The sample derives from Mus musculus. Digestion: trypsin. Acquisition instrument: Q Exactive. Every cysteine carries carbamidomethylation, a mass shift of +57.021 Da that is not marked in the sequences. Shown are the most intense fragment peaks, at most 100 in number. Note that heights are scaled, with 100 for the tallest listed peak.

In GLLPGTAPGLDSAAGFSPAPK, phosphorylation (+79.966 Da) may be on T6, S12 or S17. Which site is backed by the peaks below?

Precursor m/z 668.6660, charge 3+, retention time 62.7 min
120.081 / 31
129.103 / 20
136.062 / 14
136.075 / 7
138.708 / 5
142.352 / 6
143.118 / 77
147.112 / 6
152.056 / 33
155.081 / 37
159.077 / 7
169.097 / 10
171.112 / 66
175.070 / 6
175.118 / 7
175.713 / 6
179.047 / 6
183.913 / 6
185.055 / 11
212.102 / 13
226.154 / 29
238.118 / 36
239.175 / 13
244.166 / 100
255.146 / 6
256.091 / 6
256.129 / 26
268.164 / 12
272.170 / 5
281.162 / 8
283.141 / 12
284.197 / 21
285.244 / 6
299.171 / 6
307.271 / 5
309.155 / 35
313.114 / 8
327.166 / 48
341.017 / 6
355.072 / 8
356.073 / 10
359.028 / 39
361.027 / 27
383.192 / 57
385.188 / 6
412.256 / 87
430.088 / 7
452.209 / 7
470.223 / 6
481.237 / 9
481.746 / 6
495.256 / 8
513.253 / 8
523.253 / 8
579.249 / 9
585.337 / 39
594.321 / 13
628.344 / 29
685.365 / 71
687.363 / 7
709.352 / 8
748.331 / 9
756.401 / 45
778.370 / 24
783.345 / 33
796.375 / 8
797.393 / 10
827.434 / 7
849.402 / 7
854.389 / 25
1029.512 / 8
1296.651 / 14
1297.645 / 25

It is S17, and not S12, that fits y5 at 579.249, y7 at 783.345 and y8 at 854.389. Localization to S17 is in line with y5 at 579.249, y7 at 783.345 and y8 at 854.389; localization to T6 is not. The modification sits at S17, so the peptide is GLLPGTAPGLDSAAGFS(ph)PAPK.

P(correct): 99%
Peaks accounted for:
244.166  y2
412.256  y4
143.118  a2
685.365  y7-H3PO4
171.112  b2
383.192  PGLD internal
327.166  PGTA internal
756.401  y8-H3PO4
155.081  PG internal
238.118  PGT-H2O internal
783.345  y7
120.081  Imm-F
226.154  y2-H2O
628.344  y6-H3PO4
256.129  PGT internal
854.389  y8
284.197  b3
129.103  y1-H2O
1296.651  y14-H3PO4
268.164  LPG internal
169.097  AP internal
579.249  y5
481.237  PGTAPG internal
1029.512  y11-H3PO4
159.077  GT internal
827.434  y9-H3PO4
470.223  PGLDS internal
147.112  y1